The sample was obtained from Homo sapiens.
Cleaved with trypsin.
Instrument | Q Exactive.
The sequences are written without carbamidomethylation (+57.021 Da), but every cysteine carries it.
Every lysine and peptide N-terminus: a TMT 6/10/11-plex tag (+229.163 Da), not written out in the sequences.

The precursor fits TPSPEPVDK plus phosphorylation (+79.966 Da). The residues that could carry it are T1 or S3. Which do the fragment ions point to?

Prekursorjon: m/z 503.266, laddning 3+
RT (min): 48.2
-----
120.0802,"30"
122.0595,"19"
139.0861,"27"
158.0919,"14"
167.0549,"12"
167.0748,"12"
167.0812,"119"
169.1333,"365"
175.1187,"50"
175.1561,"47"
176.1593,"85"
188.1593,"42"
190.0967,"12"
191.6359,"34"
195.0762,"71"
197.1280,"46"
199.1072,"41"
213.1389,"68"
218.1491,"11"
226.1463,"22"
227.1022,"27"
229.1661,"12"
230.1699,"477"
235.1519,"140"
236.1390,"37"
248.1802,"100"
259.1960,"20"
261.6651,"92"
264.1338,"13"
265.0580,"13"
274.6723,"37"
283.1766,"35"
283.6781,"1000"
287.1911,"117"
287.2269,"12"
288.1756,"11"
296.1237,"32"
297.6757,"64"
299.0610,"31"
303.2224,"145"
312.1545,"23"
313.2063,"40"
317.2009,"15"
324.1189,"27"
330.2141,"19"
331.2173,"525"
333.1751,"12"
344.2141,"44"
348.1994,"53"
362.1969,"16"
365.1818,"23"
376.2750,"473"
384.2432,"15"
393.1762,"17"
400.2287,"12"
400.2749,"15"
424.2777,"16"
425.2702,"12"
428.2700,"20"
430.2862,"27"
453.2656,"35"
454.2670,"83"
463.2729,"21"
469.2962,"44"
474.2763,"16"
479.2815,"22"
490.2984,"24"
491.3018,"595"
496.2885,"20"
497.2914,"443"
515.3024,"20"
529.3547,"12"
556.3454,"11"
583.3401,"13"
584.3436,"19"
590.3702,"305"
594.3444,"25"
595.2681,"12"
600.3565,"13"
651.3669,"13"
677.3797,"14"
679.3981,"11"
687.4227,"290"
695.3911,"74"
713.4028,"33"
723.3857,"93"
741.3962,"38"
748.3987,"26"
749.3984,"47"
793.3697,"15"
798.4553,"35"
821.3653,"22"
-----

A fit to b1 at 331.2173 and b2 at 428.2700 is obtained with S3 and not with T1. The modification is located at S3, i.e. TPS[Phospho]PEPVDK.

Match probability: 0.99
Assigned peaks:
169.1333 int. PV-CO
197.1280 int. PV
199.1072 int. PE-CO
227.1022 int. PE
230.1699 whole tag
265.0580 int. PS[Phospho]
303.2224 a1
312.1545 int. PVD
331.2173 b1
344.2141 y4 2+
376.2750 y1
400.2749 a2
428.2700 b2
474.2763 y2-NH3
491.3018 y2
497.2914 b3-H3PO4
590.3702 y3
594.3444 b4-H3PO4
595.2681 b3
687.4227 y4
723.3857 b5-H3PO4
793.3697 a5
798.4553 y5-H2O
821.3653 b5